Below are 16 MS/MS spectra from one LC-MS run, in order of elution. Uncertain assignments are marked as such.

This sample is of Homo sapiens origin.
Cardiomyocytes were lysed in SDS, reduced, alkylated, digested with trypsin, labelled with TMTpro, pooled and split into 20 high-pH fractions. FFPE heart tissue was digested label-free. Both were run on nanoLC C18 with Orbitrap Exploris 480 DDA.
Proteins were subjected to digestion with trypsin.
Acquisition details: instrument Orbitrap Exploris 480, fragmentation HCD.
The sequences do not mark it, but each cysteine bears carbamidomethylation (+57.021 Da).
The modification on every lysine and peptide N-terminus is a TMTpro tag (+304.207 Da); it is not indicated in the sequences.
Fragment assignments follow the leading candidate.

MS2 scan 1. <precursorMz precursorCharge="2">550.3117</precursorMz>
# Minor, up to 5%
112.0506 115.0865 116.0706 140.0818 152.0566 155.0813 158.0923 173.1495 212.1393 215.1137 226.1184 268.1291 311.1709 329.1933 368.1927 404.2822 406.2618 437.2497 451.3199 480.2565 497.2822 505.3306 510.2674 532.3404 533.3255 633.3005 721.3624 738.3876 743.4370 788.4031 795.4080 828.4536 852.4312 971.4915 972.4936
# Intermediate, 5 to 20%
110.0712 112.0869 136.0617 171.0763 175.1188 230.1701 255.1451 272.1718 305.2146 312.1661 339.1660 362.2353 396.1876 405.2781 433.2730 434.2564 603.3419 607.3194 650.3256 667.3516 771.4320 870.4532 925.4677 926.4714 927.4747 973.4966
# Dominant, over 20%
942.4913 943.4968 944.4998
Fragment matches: {"y1 +R": 175.1188, "y2 +P": 272.1718, "y3 +G": 329.1933, "y5 +PA": 497.2822, "y7 +P(ox)G": 667.3516, "y8 +A": 738.3876, "b1 +G": 362.2353, "b2 +A": 433.2730, "b4 +P(ox)G": 603.3419, "b6 +PA": 771.4320, "b7 +G": 828.4536, "y1-NH3": 158.0923, "y2-NH3": 255.1451, "y3-NH3": 312.1661, "y5-NH3": 480.2565, "y7-NH3": 650.3256, "y8-NH3": 721.3624, "a2": 405.2781, "a6": 743.4370, "int(GPA)": 226.1184, "int(P(ox)GP)": 268.1291, "int(AP(ox)GP)": 339.1660, "int(P(ox)GPAG)": 396.1876, "R-NH3 immonium": 112.0869, "cleaved tag": 305.2146}
Best hit: GAP(ox)GPAGPR
Match probability: 75%

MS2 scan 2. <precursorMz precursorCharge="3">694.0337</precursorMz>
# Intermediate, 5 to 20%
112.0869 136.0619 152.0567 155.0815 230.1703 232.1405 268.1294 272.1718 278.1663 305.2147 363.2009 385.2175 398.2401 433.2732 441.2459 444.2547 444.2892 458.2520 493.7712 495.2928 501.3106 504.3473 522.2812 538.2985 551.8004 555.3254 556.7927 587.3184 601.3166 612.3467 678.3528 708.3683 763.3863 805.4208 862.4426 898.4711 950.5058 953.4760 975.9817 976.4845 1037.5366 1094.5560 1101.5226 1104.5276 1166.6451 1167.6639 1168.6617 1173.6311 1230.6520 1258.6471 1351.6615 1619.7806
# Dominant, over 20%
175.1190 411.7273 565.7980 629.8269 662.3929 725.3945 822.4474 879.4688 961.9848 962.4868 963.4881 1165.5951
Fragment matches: {"y1 +R": 175.1190, "y5": 555.3254, "y5²⁺": 278.1663, "y6 +G": 612.3467, "y7 +P(ox)": 725.3945, "y7²⁺": 363.2009, "y8 +P": 822.4474, "y8²⁺": 411.7273, "y9 +G": 879.4688, "y10 +A": 950.5058, "y11 +S": 1037.5366, "y12 +G": 1094.5560, "y13 +A": 1165.5951, "y15 +GE": 1351.6615, "y18 +GPN": 1619.7806, "b6²⁺": 458.2520, "b7²⁺ +A": 493.7712, "b8²⁺ +G": 522.2812, "b9²⁺ +S": 565.7980, "b10²⁺ +A": 601.3166, "b11 +G": 1258.6471, "b11²⁺": 629.8269, "b12²⁺ +P": 678.3528, "b14²⁺ +P(ox)G": 763.3863, "y4-NH3": 441.2459, "y5-NH3": 538.2985, "y7-NH3": 708.3683, "y8-NH3": 805.4208, "y9-NH3": 862.4426, "b2-NH3": 501.3106, "b5-NH3²⁺": 385.2175, "b6-NH3": 898.4711, "b9-H2O²⁺": 556.7927, "a11": 1230.6520, "int(GP)": 155.0815, "int(GPP(ox))": 268.1294, "R-NH3 immonium": 112.0869, "cleaved tag": 305.2147}
Best hit: RGPNGEAGSAGPP(ox)GPP(ox)GLR
Match probability: 75%

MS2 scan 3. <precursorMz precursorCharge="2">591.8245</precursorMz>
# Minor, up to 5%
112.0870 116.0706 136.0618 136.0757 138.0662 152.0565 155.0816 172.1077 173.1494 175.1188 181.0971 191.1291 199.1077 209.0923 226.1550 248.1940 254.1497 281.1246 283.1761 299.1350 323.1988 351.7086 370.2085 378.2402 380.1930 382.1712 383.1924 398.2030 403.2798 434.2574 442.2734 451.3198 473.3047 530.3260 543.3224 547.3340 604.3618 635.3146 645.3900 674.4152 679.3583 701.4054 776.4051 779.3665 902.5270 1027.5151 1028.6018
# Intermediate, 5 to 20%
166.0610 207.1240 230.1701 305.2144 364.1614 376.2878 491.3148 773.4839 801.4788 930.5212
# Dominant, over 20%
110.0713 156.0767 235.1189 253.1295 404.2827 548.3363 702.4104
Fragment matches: {"y1 +H": 156.0767, "y2 +P": 253.1295, "y3 +E": 382.1712, "y6 +PGV": 635.3146, "y8 +SG": 779.3665, "b1 +V": 404.2827, "b2 +S": 491.3148, "b3 +G": 548.3363, "b4 +P": 645.3900, "b5 +G": 702.4104, "b6 +V": 801.4788, "b7 +E": 930.5212, "y1-H2O": 138.0662, "y2-H2O": 235.1189, "y3-H2O": 364.1614, "b2-H2O": 473.3047, "b3-H2O": 530.3260, "a1": 376.2878, "a5": 674.4152, "a6": 773.4839, "a7": 902.5270, "int(GP)": 155.0816, "int(PGV)": 254.1497, "int(SGPG)": 299.1350, "int(PGVE)": 383.1924, "H immonium": 110.0713, "cleaved tag": 305.2144}
Best hit: VSGPGVEPH
Match probability: 99%
Theoretical neutral mass: 1181.6365 Da | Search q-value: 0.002 | Species: Homo sapiens

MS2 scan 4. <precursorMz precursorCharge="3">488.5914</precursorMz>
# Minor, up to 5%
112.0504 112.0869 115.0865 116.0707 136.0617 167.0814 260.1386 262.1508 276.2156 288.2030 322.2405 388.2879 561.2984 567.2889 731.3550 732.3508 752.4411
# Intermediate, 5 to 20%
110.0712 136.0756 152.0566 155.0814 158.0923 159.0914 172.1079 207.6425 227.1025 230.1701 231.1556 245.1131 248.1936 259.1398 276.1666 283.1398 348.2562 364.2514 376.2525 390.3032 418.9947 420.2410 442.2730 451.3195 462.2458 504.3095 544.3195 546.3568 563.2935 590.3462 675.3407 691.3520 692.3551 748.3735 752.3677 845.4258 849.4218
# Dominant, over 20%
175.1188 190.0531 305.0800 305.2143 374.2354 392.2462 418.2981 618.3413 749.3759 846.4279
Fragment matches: {"y1 +R": 175.1188, "y2 +T": 276.1666, "y3 +W": 462.2458, "y4 +T": 563.2935, "y5 +Q": 691.3520, "y6 +G": 748.3735, "y7 +P": 845.4258, "b1 +S": 392.2462, "b3 +PE": 618.3413, "y1-NH3": 158.0923, "y2-NH3": 259.1398, "a1": 364.2514, "a3": 590.3462, "int(PGQ)": 283.1398, "R-NH3 immonium": 112.0869, "W immonium": 159.0914, "cleaved tag": 305.2143, "y5 iso1": 692.3551, "y6 iso1": 749.3759, "y7 iso1": 846.4279}
Best hit: SPEPGQTWTR with an M+1 precursor
Match probability: 99%
Theoretical neutral mass: 1461.7537 Da | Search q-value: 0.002 | Species: Homo sapiens

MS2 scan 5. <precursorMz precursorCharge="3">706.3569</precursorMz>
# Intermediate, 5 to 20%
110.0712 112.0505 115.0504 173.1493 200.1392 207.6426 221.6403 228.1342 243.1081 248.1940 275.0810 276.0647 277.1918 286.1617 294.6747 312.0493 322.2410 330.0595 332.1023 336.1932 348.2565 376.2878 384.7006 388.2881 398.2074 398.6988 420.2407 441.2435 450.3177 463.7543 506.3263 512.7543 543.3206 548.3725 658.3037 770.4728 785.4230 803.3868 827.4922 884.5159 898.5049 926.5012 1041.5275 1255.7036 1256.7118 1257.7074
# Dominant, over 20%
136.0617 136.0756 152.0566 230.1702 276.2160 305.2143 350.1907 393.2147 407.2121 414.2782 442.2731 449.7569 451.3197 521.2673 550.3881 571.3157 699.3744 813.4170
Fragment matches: none made
Best hit: no reliable match

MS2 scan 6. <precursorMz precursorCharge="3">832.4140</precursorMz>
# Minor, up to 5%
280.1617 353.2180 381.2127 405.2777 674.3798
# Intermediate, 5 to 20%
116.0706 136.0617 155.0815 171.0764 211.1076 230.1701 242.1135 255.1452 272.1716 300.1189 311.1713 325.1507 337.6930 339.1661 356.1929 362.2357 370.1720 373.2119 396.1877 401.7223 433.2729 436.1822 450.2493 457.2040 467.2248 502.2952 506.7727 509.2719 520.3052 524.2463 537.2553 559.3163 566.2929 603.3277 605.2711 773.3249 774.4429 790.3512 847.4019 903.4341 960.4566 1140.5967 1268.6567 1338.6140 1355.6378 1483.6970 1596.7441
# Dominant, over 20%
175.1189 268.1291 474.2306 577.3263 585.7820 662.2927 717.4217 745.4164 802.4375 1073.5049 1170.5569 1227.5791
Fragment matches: {"y1 +R": 175.1189, "y4 +P(ox)GE": 474.2306, "y5 +M": 605.2711, "y6 +G": 662.2927, "y7 +Q": 790.3512, "y8 +L": 903.4341, "y9 +G": 960.4566, "y10 +P(ox)": 1073.5049, "y10²⁺": 537.2553, "y11 +P": 1170.5569, "y11²⁺": 585.7820, "y12 +G": 1227.5791, "y13 +Q": 1355.6378, "y15 +GA": 1483.6970, "y16 +P(ox)": 1596.7441, "y17²⁺ +P": 847.4019, "b1 +G": 362.2357, "b2 +A": 433.2729, "b3 +S": 520.3052, "b4 +G": 577.3263, "b5 +P": 674.3798, "b6 +A": 745.4164, "b7 +G": 802.4375, "b11": 1140.5967, "b12 +Q": 1268.6567, "y4-NH3": 457.2040, "y7-NH3": 773.3249, "y13-NH3": 1338.6140, "b3-H2O": 502.2952, "b4-H2O": 559.3163, "a2": 405.2777, "a6": 717.4217, "a7": 774.4429, "int(GP)": 155.0815, "int(P(ox)G)": 171.0764, "int(PP(ox))": 211.1076, "int(SGP)": 242.1135, "int(GPP(ox))": 268.1291, "int(P(ox)GE)": 300.1189, "int(GPP(ox)G)": 325.1507, "int(AGPP(ox))": 339.1661, "int(GLQG)": 356.1929, "int(P(ox)GAQ)": 370.1720, "int(PP(ox)GL)": 381.2127, "int(QGPP(ox))": 396.1877, "int(PP(ox)GAQ)": 467.2248, "int(PP(ox)GLQ)": 509.2719, "int(PP(ox)GAQG)": 524.2463, "int(PP(ox)GLQG)": 566.2929}
Best hit: GASGPAGPP(ox)GAQGPP(ox)GLQGMP(ox)GER
Match probability: 75%

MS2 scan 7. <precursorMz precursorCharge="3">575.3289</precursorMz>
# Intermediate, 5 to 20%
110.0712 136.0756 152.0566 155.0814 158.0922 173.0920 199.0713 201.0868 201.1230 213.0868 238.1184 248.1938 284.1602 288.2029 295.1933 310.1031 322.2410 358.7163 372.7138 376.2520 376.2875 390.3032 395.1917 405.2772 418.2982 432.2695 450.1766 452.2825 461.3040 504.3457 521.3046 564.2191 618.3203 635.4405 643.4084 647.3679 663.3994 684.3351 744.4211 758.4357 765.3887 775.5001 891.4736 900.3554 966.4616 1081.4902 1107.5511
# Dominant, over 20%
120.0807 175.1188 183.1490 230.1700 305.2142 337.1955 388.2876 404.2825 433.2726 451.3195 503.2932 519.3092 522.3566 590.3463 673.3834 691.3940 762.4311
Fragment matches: {"y1 +K": 451.3195, "y2 +A": 522.3566, "y3 +L": 635.4405, "b1 +V": 404.2825, "b2 +D": 519.3092, "b3 +A": 590.3463, "b4 +T": 691.3940, "b5 +A": 762.4311, "b6 +E": 891.4736, "y2-H2O": 504.3457, "b4-H2O": 673.3834, "b5-H2O": 744.4211, "a1": 376.2875, "a4": 663.3994, "cleaved tag": 305.2142}
Best hit: VDATAET(-h2o)DLAK
Match probability: 55%
Close rivals: VDATAETD(-h2o)LAK [35%]
Too few site-determining ions to place the modification firmly.
Species: Homo sapiens

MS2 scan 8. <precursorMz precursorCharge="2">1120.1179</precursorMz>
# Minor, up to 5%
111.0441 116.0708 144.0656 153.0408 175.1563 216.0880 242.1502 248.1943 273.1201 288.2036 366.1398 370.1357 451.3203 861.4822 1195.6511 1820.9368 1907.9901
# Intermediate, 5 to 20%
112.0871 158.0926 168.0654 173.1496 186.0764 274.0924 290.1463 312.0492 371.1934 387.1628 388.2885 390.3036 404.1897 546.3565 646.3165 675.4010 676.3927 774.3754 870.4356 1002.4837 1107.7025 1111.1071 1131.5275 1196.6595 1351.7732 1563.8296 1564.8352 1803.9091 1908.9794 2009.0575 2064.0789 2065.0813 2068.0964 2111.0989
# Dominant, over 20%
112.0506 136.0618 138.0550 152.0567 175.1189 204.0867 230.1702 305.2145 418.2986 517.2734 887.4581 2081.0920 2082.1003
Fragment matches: {"y1 +R": 175.1189, "y2 +D": 290.1463, "y3 +N": 404.1897, "y4 +L": 517.2734, "y5 +E": 646.3165, "y6 +Q": 774.3754, "y7 +L": 887.4581, "y8 +D": 1002.4837, "y9 +E": 1131.5275, "y10 +K": 1563.8296, "y12 +QE": 1820.9368, "b1 +L": 418.2986, "b2 +Q": 546.3565, "b3 +E": 675.4010, "b4 +K": 1107.7025, "b6 +ED": 1351.7732, "b6²⁺": 676.3927, "b9²⁺ +LQE": 861.4822, "y1-NH3": 158.0926, "y2-NH3": 273.1201, "y3-NH3": 387.1628, "y7-NH3": 870.4356, "y12-NH3": 1803.9091, "a1": 390.3036, "parent-NH3²⁺": 1111.1071, "int(LQ)": 242.1502, "int(LQE)": 371.1934, "R-NH3 immonium": 112.0871, "cleaved tag": 305.2145, "y10 iso1": 1564.8352}
Best hit: LQEKEDLQELNDR with an M+1 precursor
Match probability: 99%
Theoretical neutral mass: 2237.2149 Da | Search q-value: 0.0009 | Species: Homo sapiens

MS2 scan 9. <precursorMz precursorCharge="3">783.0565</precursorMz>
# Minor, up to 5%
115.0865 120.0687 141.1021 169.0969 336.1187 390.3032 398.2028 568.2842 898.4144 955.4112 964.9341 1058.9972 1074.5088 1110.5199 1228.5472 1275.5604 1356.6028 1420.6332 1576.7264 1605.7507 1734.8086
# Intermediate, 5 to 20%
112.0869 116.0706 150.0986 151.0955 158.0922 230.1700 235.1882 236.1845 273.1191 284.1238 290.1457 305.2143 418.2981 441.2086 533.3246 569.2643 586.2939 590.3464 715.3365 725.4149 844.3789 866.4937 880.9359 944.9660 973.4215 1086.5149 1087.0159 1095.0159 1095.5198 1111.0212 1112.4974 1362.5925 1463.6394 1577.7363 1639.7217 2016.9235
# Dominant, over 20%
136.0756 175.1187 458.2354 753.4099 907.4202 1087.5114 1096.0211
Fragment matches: {"y1 +R": 175.1187, "y2 +D": 290.1457, "y4 +PA": 458.2354, "y5 +Q": 586.2939, "y6 +E": 715.3365, "y7 +E": 844.3789, "y8 +E": 973.4215, "y15²⁺": 907.4202, "y16²⁺ +D": 964.9341, "b1 +I": 418.2981, "b2 +D": 533.3246, "b3 +G": 590.3464, "b4 +Y": 753.4099, "b5 +I": 866.4937, "b12²⁺": 880.9359, "b13²⁺ +Q": 944.9660, "b16²⁺ +PAD": 1086.5149, "y1-NH3": 158.0922, "y2-NH3": 273.1191, "y4-NH3": 441.2086, "y5-H2O": 568.2842, "y5-NH3": 569.2643, "y8-H2O": 955.4112, "y9-NH3": 1112.4974, "y10-NH3": 1275.5604, "y11-NH3": 1362.5925, "y12-NH3": 1463.6394, "y13-NH3": 1576.7264, "y15-H2O²⁺": 898.4144, "a1": 390.3032, "a4": 725.4149, "int(PA-CO)": 141.1021, "int(PA)": 169.0969, "int(PAD)": 284.1238, "int(DGY)": 336.1187, "R-NH3 immonium": 112.0869, "Y immonium": 136.0756, "cleaved tag": 305.2143, "b16²⁺ iso1": 1087.0159, "b16²⁺ iso2": 1087.5114, "y13-NH3 iso1": 1577.7363}
Best hit: IDGYITSYREEEQPADR with an M+1 precursor
Match probability: 99%
Theoretical neutral mass: 2345.1460 Da | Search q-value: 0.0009 | Species: Homo sapiens

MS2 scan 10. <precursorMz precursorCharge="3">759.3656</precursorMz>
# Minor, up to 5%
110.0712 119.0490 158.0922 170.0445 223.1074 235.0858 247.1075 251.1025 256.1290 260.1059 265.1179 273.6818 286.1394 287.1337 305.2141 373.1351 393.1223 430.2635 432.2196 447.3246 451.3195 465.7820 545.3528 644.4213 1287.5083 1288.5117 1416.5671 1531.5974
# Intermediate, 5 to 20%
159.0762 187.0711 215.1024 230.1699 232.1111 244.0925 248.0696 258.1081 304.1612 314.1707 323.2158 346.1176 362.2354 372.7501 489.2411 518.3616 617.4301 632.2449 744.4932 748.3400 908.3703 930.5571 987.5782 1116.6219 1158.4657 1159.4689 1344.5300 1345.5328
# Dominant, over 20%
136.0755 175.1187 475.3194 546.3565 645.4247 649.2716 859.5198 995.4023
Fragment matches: {"y1 +R": 175.1187, "y2 +E": 304.1612, "y3 +Q": 432.2196, "y4 +G": 489.2411, "y5 +C": 649.2716, "y6 +V": 748.3400, "y7 +C": 908.3703, "y8 +S": 995.4023, "y9 +Y": 1158.4657, "y10 +E": 1287.5083, "y11 +G": 1344.5300, "b1 +G": 362.2354, "b2 +L": 475.3194, "b3 +A": 546.3565, "b4 +V": 645.4247, "b5 +V": 744.4932, "b6 +D": 859.5198, "b7 +A": 930.5571, "b8 +G": 987.5782, "b9 +E": 1116.6219, "y1-NH3": 158.0922, "y2-NH3": 287.1337, "y5-NH3": 632.2449, "a2": 447.3246, "a3": 518.3616, "a4": 617.4301, "int(DA-CO)": 159.0762, "int(DA)": 187.0711, "int(VD)": 215.1024, "int(YS-CO)": 223.1074, "int(CV-CO)": 232.1111, "int(DAG)": 244.0925, "int(SC)": 248.0696, "int(YS)": 251.1025, "int(QE)": 258.1081, "int(CV)": 260.1059, "int(VDA)": 286.1394, "int(VVD)": 314.1707, "int(CGQ)": 346.1176, "int(DAGE)": 373.1351, "Y immonium": 136.0755, "cleaved tag": 305.2141, "y9 iso1": 1159.4689, "y10 iso1": 1288.5117, "y11 iso1": 1345.5328}
Best hit: GLAVVDAGEYSCVCGQER with an M+2 precursor
Match probability: 99%
Theoretical neutral mass: 2273.0741 Da | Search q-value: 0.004 | Species: Homo sapiens

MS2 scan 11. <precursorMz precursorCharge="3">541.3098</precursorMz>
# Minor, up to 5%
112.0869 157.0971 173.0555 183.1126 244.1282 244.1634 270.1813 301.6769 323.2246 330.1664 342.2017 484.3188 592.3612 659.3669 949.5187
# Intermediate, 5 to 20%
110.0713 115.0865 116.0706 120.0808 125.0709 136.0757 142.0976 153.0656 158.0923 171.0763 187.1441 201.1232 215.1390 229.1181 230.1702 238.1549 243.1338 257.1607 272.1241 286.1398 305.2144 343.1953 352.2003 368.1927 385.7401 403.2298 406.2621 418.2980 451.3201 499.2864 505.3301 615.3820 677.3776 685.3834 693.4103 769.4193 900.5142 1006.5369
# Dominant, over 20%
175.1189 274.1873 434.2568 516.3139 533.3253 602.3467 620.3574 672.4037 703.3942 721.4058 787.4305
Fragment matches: {"y1 +R": 175.1189, "y2 +V": 274.1873, "y3 +E": 403.2298, "y4 +L": 516.3139, "y5 +V": 615.3820, "y6 +G": 672.4037, "y7 +D": 787.4305, "y8 +L": 900.5142, "b1 +E": 434.2568, "b2 +V": 533.3253, "b3 +S": 620.3574, "b4 +T": 721.4058, "b6 +LD": 949.5187, "b7 +G": 1006.5369, "y1-NH3": 158.0923, "y2-NH3": 257.1607, "y4-NH3": 499.2864, "y7-H2O": 769.4193, "b3-H2O": 602.3467, "b4-H2O": 703.3942, "a1": 406.2621, "a2": 505.3301, "a3": 592.3612, "a4": 693.4103, "int(GV)": 157.0971, "int(DG)": 173.0555, "int(TL-CO)": 187.1441, "int(LD-CO)": 201.1232, "int(TL)": 215.1390, "int(LD)": 229.1181, "int(LE)": 243.1338, "int(GVL)": 270.1813, "int(DGV)": 272.1241, "int(LDG)": 286.1398, "int(TLD)": 330.1664, "int(VLE)": 342.2017, "R-NH3 immonium": 112.0869, "cleaved tag": 305.2144}
Best hit: EVSTLDGVLEVR with an M+1 precursor
Match probability: 99%
Theoretical neutral mass: 1619.9055 Da | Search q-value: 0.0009 | Species: Homo sapiens

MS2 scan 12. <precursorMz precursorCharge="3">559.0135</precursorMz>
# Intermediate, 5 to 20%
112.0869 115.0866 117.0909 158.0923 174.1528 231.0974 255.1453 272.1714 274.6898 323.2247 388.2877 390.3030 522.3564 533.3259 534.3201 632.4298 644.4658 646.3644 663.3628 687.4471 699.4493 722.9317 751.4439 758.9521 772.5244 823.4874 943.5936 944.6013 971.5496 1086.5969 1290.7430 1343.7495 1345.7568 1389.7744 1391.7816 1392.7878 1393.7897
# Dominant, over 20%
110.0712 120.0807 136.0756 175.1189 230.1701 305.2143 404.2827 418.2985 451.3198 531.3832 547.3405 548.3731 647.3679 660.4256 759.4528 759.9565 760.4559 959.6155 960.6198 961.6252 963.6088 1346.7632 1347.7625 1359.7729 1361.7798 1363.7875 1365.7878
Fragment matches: {"y1 +K": 451.3198, "y2 +P": 548.3731, "y2²⁺": 274.6898, "b1 +L": 418.2985, "b2 +E": 547.3405, "b3 +L": 660.4256, "b4 +Y": 823.4874, "y3-NH3": 687.4471, "a1": 390.3030, "a3": 632.4298, "R-NH3 immonium": 112.0869, "F immonium": 120.0807, "Y immonium": 136.0756, "cleaved tag": 305.2143}
Best hit: LELYFRPK with an M+1 precursor
Match probability: 99%
Theoretical neutral mass: 1673.0162 Da | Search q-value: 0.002 | Species: Homo sapiens

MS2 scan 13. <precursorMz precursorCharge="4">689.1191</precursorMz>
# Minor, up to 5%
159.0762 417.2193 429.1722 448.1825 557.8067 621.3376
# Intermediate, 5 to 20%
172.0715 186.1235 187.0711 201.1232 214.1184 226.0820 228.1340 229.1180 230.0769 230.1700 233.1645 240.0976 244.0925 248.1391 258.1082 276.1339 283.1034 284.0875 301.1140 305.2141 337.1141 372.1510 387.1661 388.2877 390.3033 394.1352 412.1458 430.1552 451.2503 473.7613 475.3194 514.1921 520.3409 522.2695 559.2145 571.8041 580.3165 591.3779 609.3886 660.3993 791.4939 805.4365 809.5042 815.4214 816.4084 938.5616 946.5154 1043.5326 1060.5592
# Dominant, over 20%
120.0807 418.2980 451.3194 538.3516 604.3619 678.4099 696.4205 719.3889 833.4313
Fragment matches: none made
Best hit: unknown

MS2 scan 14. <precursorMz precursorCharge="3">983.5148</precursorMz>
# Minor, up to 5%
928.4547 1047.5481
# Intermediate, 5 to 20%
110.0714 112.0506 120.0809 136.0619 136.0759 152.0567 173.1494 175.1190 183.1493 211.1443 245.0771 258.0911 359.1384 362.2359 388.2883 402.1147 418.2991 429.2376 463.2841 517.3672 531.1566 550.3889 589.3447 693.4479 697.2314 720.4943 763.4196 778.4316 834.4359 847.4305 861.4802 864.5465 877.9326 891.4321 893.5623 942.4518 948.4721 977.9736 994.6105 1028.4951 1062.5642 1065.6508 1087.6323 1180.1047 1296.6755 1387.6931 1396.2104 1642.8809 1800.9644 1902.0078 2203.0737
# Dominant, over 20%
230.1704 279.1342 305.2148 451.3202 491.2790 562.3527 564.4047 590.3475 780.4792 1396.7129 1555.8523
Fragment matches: {"y1 +K": 451.3202, "y2 +L": 564.4047, "y3 +E": 693.4479, "y4 +S": 780.4792, "y5 +L": 893.5623, "y6 +T": 994.6105, "y7 +A": 1065.6508, "y11": 1555.8523, "y11²⁺": 778.4316, "y12 +S": 1642.8809, "y14 +SA": 1800.9644, "y15 +T": 1902.0078, "y19²⁺": 1180.1047, "b1 +G": 362.2359, "b2 +E": 491.2790, "b3 +V": 590.3475, "b5 +PC": 847.4305, "b6 +T": 948.4721, "b7 +V": 1047.5481, "a2": 463.2841, "a3": 562.3527, "int(PL-CO)": 183.1493, "int(PL)": 211.1443, "int(PC)": 258.0911, "int(PCT)": 359.1384, "cleaved tag": 305.2148}
Best hit: GEVPCTVTSASPLEEATLSELK + a sodium ion in place of a proton (+21.982 Da) (site open)
Match probability: 90%
Species: Homo sapiens

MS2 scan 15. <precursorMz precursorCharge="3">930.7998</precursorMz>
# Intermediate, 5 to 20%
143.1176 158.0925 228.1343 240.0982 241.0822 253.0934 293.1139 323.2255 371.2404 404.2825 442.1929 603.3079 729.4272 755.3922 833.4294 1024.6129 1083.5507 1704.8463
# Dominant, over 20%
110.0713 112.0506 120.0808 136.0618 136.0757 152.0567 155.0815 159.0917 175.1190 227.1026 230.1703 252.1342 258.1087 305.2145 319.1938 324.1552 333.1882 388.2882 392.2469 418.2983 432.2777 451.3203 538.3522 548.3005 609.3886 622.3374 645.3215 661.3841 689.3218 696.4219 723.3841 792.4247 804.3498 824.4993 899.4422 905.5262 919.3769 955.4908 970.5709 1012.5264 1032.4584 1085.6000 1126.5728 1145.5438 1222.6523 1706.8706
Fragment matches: {"y1 +R": 175.1190, "y3 +GT": 333.1882, "y7": 689.3218, "y8 +D": 804.3498, "y9 +D": 919.3769, "y10 +I": 1032.4584, "y11 +I": 1145.5438, "b1 +S": 392.2469, "b4 +FSE": 755.3922, "b6 +SG": 899.4422, "b7 +I": 1012.5264, "b8 +N": 1126.5728, "y1-NH3": 158.0925, "F immonium": 120.0808, "Y immonium": 136.0757, "cleaved tag": 305.2145}
Best hit: SFSESGINYEIIIIDDGSPDGTR with an M+1 precursor
Match probability: 99%
Theoretical neutral mass: 2788.3728 Da | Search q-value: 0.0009 | Species: Homo sapiens

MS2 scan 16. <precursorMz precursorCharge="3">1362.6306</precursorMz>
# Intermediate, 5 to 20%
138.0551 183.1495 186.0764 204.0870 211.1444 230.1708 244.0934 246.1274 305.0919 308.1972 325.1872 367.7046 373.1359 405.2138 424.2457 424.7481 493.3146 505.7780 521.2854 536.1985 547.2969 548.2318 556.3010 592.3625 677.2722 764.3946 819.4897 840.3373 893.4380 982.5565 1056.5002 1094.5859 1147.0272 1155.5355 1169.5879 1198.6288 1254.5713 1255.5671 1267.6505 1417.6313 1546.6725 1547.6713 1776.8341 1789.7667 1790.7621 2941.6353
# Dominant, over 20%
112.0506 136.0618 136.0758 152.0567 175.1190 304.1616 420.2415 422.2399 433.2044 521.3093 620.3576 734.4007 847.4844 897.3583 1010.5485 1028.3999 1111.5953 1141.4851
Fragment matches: {"y1 +R": 175.1190, "y2 +E": 304.1616, "y3 +E": 433.2044, "y4 +D": 548.2318, "y5 +E": 677.2722, "y6 +Y": 840.3373, "y7 +G": 897.3583, "y8 +M": 1028.3999, "y9 +I": 1141.4851, "y10 +I": 1254.5713, "y11 +Y": 1417.6313, "y12 +E": 1546.6725, "y14 +NE": 1789.7667, "y19²⁺": 1155.5355, "b1 +D": 420.2415, "b2 +T": 521.2854, "b3 +V": 620.3576, "b4 +N": 734.4007, "b5 +L": 847.4844, "b6 +Y": 1010.5485, "b7 +T": 1111.5953, "b8 +S": 1198.6288, "y19-NH3²⁺": 1147.0272, "b9-H2O": 1267.6505, "a3": 592.3625, "a5": 819.4897, "a6": 982.5565, "int(PL-CO)": 183.1495, "int(PL)": 211.1444, "int(NE)": 244.0934, "int(SGC)": 305.0919, "int(PPL)": 308.1972, "int(PLN)": 325.1872, "int(NEE)": 373.1359, "int(PPLN)": 422.2399, "int(PPLNV)": 521.3093, "int(NEEY)": 536.1985, "Y immonium": 136.0758, "y10 iso1": 1255.5671, "y12 iso1": 1547.6713, "y14 iso1": 1790.7621}
Best hit: DTVNLYTSSGCLCPPLNVNEEYIIMGYEDEER with an M+1 precursor
Match probability: 99%
Theoretical neutral mass: 4083.8712 Da | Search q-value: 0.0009 | Species: Homo sapiens